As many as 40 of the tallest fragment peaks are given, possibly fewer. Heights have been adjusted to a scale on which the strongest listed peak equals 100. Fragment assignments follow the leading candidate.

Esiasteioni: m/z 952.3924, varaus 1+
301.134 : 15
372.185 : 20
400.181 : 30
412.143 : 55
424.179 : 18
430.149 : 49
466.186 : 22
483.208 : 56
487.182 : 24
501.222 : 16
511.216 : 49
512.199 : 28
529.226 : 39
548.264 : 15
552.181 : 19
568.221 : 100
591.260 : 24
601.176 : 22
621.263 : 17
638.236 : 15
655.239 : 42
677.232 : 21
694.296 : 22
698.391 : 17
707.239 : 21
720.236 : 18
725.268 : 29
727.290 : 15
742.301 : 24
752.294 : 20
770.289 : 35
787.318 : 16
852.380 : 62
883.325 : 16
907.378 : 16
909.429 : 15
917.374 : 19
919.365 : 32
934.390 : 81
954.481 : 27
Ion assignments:
| m/z | ion |
|---|---|
| 424.18 | y(4) |
| 694.30 | y(7) |
| 430.15 | b(4) |
| 529.23 | b(5) |
| 787.32 | b(8) |
| 412.14 | b(4)-H2O |
| 511.22 | b(5)-H2O |
| 512.20 | b(5)-NH3 |
| 568.22 | b(6)-H2O |
| 655.24 | b(7)-H2O |
| 770.29 | b(8)-NH3 |
| 501.22 | a(5) |
| 934.39 | precursor-H2O |
| 400.18 | ENGV internal |
Candidate peptides:
1) EENGVGSNF | 99%
Modifications: none; Elemental formula: C39H57N11O17; Intensity explained: 49%; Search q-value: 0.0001; Protein match: Dedicator of cytokinesis protein 8 (DOCK8, Q8NF50)

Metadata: Taxon: Homo sapiens. Sample conditions: material: pleural effusion cells; clinical group: epithelioid malignant pleural mesothelioma; extract: HLA class I peptides (W6/32 immunoprecipitation). Take into account that no protease digestion was applied to these peptides. Measurements were performed with Bruker Daltonics timsTOF series as the instrument.